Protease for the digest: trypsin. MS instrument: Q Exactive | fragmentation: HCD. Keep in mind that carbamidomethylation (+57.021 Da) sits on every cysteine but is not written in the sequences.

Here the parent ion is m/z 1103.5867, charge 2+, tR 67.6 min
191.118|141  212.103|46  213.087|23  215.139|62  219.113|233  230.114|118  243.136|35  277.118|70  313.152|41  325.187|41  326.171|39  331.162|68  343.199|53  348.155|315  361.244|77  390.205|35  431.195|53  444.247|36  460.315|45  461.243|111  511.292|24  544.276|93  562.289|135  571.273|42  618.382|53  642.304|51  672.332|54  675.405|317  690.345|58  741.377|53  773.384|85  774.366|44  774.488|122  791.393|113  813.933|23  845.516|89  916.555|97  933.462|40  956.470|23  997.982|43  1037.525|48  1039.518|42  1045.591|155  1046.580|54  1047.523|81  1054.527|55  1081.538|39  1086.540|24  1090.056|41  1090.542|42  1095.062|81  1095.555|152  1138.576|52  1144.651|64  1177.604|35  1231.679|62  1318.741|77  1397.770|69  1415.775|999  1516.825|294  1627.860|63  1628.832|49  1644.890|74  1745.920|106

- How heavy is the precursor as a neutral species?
  With 1.00728 as the proton mass, (m/z − 1.00728) × 2 = 2205.159 Da.

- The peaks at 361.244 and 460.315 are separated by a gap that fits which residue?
  A gap of 99.071 fits valine (V), residue mass 99.068.

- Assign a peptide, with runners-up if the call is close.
  AFELTQTPSSVEAAVGGTVTIK
Chance of being right: 99%

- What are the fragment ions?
  191.12 → a2
212.10 → int(TQ-H2O)
215.14 → int(LT)
219.11 → b2
230.11 → int(TQ)
243.14 → int(EL)
277.12 → int(FE)
313.15 → int(TQT-H2O)
325.19 → int(LTQ-H2O)
331.16 → int(TQT)
343.20 → int(LTQ)
348.16 → b3
361.24 → y3
390.21 → int(FEL)
444.25 → int(LTQT)
460.32 → y4
461.24 → b4
544.28 → b5-H2O
562.29 → b5
571.27 → int(PSSVEA)
618.38 → y6
672.33 → b6-H2O
675.41 → y7
690.35 → b6
773.38 → b7-H2O
774.37 → b7-NH3
791.39 → b7
813.93 → y17-H2O^2
845.52 → y9
916.56 → y10
1045.59 → y11
1095.06 → p-NH3^2
1095.56 → p-NH3^2+i
1144.65 → y12
1231.68 → y13
1318.74 → y14
1397.77 → y15-H2O
1415.78 → y15
1516.83 → y16
1627.86 → y17-NH3
1644.89 → y17
1745.92 → y18

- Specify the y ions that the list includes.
  y3, y4, y6, y7, y9, y10, y11, y12, y13, y14, y15, y16, y17 and y18.